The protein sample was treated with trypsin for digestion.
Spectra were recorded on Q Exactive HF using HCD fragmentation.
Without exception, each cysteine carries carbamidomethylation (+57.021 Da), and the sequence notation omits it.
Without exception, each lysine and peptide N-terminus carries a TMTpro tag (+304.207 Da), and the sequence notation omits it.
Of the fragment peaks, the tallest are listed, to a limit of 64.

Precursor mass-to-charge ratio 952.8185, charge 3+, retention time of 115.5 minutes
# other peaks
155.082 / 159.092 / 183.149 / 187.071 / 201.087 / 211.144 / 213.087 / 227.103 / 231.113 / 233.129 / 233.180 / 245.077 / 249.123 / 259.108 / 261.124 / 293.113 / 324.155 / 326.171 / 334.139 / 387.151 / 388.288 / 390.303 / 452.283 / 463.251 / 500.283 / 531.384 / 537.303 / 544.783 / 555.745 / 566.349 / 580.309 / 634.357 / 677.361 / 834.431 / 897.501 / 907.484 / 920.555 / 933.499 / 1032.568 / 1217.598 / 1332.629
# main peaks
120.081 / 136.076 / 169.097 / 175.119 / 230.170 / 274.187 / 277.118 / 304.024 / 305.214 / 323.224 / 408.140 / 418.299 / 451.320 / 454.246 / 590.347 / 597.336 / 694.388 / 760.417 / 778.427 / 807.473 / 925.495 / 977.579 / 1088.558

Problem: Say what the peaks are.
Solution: 175.119: y1 +R, 274.187: y2 +V, 500.283: y4 +PE, 597.336: y5 +P, 694.388: y6 +P, 807.473: y7 +L, 920.555: y8 +L, 977.579: y9 +G, 418.299: b1 +I, 590.347: b3 +GD, 778.427: b5 +ST, 925.495: b6 +F, 1088.558: b7 +Y, 1217.598: b8 +E, 1332.629: b9 +D, 580.309: y5-NH3, 677.361: y6-NH3, 760.417: b5-H2O, 907.484: b6-H2O, 390.303: a1, 897.501: a6, 183.149: internal LP-CO, 187.071: internal DA, 201.087: internal AE, 211.144: internal LP, 227.103: internal PE, 231.113: internal TF-H2O, 245.077: internal ED, 249.123: internal TF, 259.108: internal EF-H2O, 277.118: internal EF, 293.113: internal YE, 324.155: internal PPE, 326.171: internal PEV, 334.139: internal FEG, 387.151: internal EDAA, 408.140: internal YED, 120.081: imm F, 136.076: imm Y, 305.214: cleaved tag

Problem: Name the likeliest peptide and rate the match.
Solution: IGDSTFYEDAAEFEGLLPPPEVR
Chance of being right: 0.99